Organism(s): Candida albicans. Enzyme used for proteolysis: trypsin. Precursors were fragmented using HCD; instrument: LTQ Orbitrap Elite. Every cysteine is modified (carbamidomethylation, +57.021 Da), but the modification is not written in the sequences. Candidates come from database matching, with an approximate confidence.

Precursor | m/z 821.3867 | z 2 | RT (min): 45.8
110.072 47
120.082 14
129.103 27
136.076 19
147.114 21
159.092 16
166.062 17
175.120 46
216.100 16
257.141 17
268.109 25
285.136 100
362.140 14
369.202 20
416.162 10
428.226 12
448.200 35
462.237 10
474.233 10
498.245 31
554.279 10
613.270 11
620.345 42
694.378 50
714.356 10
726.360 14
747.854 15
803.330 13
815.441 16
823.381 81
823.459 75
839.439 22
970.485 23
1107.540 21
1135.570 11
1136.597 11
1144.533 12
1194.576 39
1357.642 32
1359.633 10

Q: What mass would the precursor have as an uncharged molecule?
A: The value is 1640.759 Da, the product of (m/z − 1.00728) and 2.

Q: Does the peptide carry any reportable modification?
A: No modification to report.

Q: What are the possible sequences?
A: FHYSHMIIDEGHR (99%)

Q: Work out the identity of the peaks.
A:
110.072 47 immonium H
120.082 14 immonium F
129.103 27 n/a
136.076 19 immonium Y
147.114 21 n/a
159.092 16 n/a
166.062 17 n/a
175.120 46 y1
216.100 16 n/a
257.141 17 a2
268.109 25 n/a
285.136 100 b2
362.140 14 n/a
369.202 20 y3
416.162 10 n/a
428.226 12 n/a
448.200 35 b3
462.237 10 n/a
474.233 10 n/a
498.245 31 y4
554.279 10 y9 2+
613.270 11 y5
620.345 42 n/a
694.378 50 n/a
714.356 10 n/a
726.360 14 y6
747.854 15 y12 2+
803.330 13 b6
815.441 16 n/a
823.381 81 n/a
823.459 75 n/a
839.439 22 y7
970.485 23 y8
1107.540 21 y9
1135.570 11 n/a
1136.597 11 n/a
1144.533 12 b9
1194.576 39 y10
1357.642 32 y11
1359.633 10 n/a

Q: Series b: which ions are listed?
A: b2, b3, b6 and b9.

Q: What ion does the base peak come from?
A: The peak at m/z 285.136 comes from b2, that is, the first 2 residues (FH), charge 1+.

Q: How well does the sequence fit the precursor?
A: Calculated m/z 821.3832 implies an error of +4.3 ppm.